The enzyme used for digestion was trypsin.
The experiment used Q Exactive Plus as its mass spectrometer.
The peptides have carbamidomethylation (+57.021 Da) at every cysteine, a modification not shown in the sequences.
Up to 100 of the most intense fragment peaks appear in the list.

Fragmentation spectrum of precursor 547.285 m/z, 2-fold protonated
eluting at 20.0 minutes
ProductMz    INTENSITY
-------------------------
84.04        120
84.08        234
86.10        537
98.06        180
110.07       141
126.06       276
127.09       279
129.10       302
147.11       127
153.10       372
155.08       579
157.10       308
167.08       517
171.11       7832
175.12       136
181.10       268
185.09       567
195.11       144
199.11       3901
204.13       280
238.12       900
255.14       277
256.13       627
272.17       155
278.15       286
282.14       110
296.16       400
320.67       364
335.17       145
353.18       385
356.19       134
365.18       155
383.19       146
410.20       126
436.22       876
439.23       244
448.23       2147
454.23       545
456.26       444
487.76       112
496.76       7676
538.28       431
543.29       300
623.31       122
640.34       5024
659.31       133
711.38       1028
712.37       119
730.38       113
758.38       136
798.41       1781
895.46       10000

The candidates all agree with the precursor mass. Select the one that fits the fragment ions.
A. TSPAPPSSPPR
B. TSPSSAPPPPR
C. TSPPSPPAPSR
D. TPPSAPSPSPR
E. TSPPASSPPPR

Selected: D, TPPSAPSPSPR.

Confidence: high, 99%
Fragment assignments:
mz,ion
175.12,y1
272.17,y2
456.26,y4
543.29,y5
640.34,y6
320.67,y6++
711.38,y7
356.19,y7++
798.41,y8
895.46,y9
448.23,y9++
496.76,y10++
199.11,b2
296.16,b3
383.19,b4
454.23,b5
255.14,y2-NH3
439.23,y4-NH3
623.31,y6-NH3
487.76,y10-H2O++
181.10,b2-H2O
278.15,b3-H2O
365.18,b4-H2O
436.22,b5-H2O
171.11,a2
538.28,p-H2O++
157.10,int. PS-CO
167.08,int. PS-H2O
185.09,int. PS
195.11,int. PP
238.12,int. PSA-H2O
256.13,int. PSA
282.14,int. PPS
353.18,int. PPSA